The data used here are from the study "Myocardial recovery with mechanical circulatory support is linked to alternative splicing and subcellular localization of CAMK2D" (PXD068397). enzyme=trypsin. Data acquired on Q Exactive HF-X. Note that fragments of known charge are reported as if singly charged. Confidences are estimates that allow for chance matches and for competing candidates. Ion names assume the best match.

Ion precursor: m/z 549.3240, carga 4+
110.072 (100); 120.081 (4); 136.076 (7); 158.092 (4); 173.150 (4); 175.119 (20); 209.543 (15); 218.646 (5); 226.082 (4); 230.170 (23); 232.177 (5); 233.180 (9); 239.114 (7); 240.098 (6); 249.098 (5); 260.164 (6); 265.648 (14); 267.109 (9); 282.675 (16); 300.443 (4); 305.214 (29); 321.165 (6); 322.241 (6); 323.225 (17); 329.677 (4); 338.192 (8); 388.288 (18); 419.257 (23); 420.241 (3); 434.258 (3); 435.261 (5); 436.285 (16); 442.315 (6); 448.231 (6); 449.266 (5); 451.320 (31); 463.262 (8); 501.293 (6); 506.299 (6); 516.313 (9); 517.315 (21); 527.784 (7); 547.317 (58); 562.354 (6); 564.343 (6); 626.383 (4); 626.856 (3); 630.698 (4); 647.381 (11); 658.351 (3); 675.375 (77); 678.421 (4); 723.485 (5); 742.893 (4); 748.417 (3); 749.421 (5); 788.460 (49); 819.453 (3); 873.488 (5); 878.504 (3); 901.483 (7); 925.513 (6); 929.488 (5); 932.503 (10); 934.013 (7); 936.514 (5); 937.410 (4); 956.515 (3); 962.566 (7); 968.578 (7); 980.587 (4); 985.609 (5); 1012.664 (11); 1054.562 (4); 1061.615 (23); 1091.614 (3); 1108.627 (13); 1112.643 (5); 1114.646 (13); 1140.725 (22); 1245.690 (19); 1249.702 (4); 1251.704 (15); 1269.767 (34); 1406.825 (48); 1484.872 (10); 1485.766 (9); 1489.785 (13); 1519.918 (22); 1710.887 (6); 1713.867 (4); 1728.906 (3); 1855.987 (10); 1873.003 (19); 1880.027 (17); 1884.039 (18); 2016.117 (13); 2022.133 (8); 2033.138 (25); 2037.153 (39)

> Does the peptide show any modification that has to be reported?
Yes, the peptide has a TMTpro tag on the N-terminus, a TMTpro tag on K9 and a TMTpro tag on K10.

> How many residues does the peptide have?
10 residues long.

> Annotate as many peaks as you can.
- imm(H), 110.072
- internal-HE-CO, 239.114
- internal-HE-H2O, 249.098
- internal-HE, 267.109
- tag ion, 305.214
- b1, 419.257
- y2²⁺, 442.315
- y1, 451.320
- b5²⁺, 463.262
- b6²⁺, 527.784
- b2, 547.317
- y4-NH3²⁺, 562.354
- y5-H2O²⁺, 626.383
- a3, 647.381
- b3-NH3, 658.351
- b3, 675.375
- b4, 788.460
- internal-EQEK[TMTpro], 819.453
- b5, 925.513
- y3, 1012.664
- b6, 1054.562
- y4, 1140.725
- y5, 1269.767
- y6, 1406.825
- y7, 1519.918

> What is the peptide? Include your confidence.
[TMTpro]-NQQIHEQEK[TMTpro]K[TMTpro] (99%)

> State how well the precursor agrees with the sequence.
A theoretical m/z of 549.3245 puts the error at -0.8 ppm.

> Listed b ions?
b1, b2, b3, b4, b5 and b6.